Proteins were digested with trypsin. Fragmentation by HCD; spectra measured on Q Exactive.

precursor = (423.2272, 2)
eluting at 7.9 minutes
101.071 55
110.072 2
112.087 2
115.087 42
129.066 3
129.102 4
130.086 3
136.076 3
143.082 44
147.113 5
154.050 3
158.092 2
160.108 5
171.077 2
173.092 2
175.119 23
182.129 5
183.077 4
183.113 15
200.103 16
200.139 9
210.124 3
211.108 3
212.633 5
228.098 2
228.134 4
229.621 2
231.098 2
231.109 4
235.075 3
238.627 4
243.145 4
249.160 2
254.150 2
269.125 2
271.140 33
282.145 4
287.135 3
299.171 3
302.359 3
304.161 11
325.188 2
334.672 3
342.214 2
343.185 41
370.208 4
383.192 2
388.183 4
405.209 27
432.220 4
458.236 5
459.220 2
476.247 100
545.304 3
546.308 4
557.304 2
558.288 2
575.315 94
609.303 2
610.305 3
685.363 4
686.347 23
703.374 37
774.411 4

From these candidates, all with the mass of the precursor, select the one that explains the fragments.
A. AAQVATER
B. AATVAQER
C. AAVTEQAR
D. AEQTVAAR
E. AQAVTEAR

A

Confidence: 99%
Fragment annotation: y1 (175.119), y2 (304.161), y3 (405.209), y4 (476.247), y4^2 (238.627), y5 (575.315), y6 (703.374), y7 (774.411), b2 (143.082), b3 (271.140), b4 (370.208), y1-17 (158.092), y2-17 (287.135), y3-17 (388.183), y4-18 (458.236), y4-17 (459.220), y4-18^2 (229.621), y5-18 (557.304), y5-17 (558.288), y6-18 (685.363), y6-17 (686.347), y6-18^2 (343.185), a2 (115.087), a3 (243.145), a4 (342.214), int. AT (173.092), int. AQ (200.103), int. QV-28 (200.139), int. QV (228.134), int. TE (231.098), int. AQV (299.171), immonium Q (101.071), immonium R-17 (112.087)